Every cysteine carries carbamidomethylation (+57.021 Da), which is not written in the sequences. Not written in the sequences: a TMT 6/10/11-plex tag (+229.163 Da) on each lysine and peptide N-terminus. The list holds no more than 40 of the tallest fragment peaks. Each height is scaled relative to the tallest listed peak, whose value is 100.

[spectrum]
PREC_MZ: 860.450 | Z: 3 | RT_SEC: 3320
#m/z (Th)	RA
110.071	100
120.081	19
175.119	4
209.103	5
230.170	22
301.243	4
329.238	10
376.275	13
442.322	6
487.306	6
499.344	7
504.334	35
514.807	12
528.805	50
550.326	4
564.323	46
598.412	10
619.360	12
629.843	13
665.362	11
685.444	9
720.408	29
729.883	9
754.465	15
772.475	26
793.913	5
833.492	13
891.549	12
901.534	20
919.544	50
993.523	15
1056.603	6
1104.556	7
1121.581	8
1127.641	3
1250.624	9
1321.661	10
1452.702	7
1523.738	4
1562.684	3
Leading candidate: VIGVSSFHAMAEQCITDQK, probability 99%
PTMs: only the fixed ones
Matched intensity: 96%
Cleavages seen: 18 of 18
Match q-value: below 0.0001
Protein match: Quinone oxidoreductase-like protein 2 (Cryzl2, Q3UNZ8)
Residues: 109-127
Species: Mus musculus
Order taken from the database: none
Identified fragments:
imm(H): 110.071
imm(F): 120.081
internal HA: 209.103
whole tag: 230.170
a1+: 301.243
b1+: 329.238
y1+: 376.275
b2+: 442.322
y2-NH3+: 487.306
b3+: 499.344
y2+: 504.334
b8++: 528.805
b9++: 564.323
b4+: 598.412
y3+: 619.360
b10++: 629.843
b11++: 665.362
b5+: 685.444
y4+: 720.408
b12++: 729.883
b6-H2O+: 754.465
b6+: 772.475
b13++: 793.913
y5+: 833.492
a7+: 891.549
b7-H2O+: 901.534
b7+: 919.544
y6+: 993.523
b8+: 1056.603
y7-NH3+: 1104.556
y7+: 1121.581
b9+: 1127.641
y8+: 1250.624
y9+: 1321.661
y10+: 1452.702
y11+: 1523.738

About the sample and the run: Species: Mus musculus. Conditions of this sample: strain: C57BL/6N; sex: male and female mixed in TMT set. Protease for the digest: trypsin. Mass spectrometer Orbitrap Exploris 240, fragmentation HCD.